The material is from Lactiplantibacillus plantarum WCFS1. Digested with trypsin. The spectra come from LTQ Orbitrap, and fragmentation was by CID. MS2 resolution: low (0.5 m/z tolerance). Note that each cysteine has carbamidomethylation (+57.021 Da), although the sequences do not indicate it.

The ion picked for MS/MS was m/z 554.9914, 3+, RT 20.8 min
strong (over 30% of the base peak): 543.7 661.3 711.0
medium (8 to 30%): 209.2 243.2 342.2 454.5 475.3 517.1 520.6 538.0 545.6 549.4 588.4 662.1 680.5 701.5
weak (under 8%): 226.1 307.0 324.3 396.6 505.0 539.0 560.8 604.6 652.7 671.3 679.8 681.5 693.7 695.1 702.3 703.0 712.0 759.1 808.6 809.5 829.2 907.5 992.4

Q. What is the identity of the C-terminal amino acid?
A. The residue is lysine (K).

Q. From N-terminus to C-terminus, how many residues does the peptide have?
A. Residue count: 14.

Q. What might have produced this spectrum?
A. NKVNSKYQILSIQK (prob. 99%)

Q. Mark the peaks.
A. b2-NH3 = 226.1, b2 = 243.2, b3-H2O = 324.3, b3 = 342.2, y4 = 475.3, y13 3+ = 517.1, prec-H2O 3+ = 549.4, y5 = 588.4, y10 2+ = 604.6, y11 2+ = 661.3, b6 = 671.3, b12 2+ = 695.1, y6 = 701.5, y12 2+ = 711.0, b13 2+ = 759.1

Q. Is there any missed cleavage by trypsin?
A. Cleavage was missed after K2 and K6, for a total of 2.